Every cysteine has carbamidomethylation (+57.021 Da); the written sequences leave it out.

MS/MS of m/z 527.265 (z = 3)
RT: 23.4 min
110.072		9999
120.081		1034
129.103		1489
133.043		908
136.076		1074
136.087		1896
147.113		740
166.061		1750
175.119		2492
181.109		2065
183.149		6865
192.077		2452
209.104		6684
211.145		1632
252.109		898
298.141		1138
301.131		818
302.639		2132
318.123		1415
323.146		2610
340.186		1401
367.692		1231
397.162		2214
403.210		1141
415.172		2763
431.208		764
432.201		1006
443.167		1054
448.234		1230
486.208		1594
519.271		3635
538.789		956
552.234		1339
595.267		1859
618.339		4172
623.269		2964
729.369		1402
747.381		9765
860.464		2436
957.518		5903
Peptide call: AHNYHPIEVALCR (prob. 0.99)
Modified residues: only the fixed ones; Chemical formula: C69H106N22O19S; Calculated mass: 1578.7725 Da; Bond coverage: 10 of 12; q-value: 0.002; Protein match: Ornithine aminotransferase (EmuJ_001032200, U6I0U1); Location: 24-36; Residues whose order the peaks leave open: A1-H2, L11-C12
Fragment ions: y1 (175.119) | y3 (448.234) | y4 (519.271) | y5 (618.339) | y6 (747.381) | y7 (860.464) | y8 (957.518) | b2 (209.104) | b3 (323.146) | b4 (486.208) | b5 (623.269) | y2-NH3 (318.123) | y3-NH3 (431.208) | y6-H2O (729.369) | y9-H2O 2+ (538.789) | a2 (181.109) | PI-CO internal (183.149) | PI internal (211.145) | HN internal (252.109) | YH internal (301.131) | PIE internal (340.186) | HNY internal (415.172) | HNYH internal (552.234) | imm(H) (110.072) | imm(C(cam)) (133.043) | imm(Y) (136.076)

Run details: Biological source: Echinococcus multilocularis. Sample details: material: metacestode vesicle tissue; method: nanoLC C18, Q Exactive, data-dependent label-free. The proteins underwent trypsin digestion. Fragmentation: HCD.